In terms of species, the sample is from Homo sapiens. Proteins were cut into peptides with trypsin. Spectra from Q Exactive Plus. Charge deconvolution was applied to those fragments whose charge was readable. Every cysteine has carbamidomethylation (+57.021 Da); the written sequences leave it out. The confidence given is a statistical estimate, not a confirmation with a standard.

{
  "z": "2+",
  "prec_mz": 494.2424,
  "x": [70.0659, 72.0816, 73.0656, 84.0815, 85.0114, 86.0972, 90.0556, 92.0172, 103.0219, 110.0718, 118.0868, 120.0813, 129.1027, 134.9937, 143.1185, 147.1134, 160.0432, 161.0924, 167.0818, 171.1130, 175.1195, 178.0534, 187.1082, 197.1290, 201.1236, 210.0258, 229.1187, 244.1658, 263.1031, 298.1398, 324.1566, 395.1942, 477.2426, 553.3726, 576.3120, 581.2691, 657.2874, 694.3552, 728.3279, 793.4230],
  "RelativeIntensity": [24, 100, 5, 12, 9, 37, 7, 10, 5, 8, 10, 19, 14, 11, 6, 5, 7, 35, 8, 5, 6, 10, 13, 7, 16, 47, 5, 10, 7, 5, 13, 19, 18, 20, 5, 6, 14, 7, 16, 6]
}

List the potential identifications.
FDAPPEAVAA [almost certain, 99%]

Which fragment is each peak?
70.0659: immonium P
72.0816: immonium V
90.0556: y1+
120.0813: immonium F
161.0924: y2+
263.1031: b2+
298.1398: PEA internal
324.1566: PPE internal
395.1942: APPE internal
657.2874: b6+
728.3279: b7+

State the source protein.
Secretoglobin family 1D member 2 (SCGB1D2, O95969), residues 49 to 58.

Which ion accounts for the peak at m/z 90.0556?
The peak at m/z 90.0556 is y1+: the last residue (A), charge 1+.

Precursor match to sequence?
From the calculated m/z, 494.2427, an error of -0.7 ppm follows.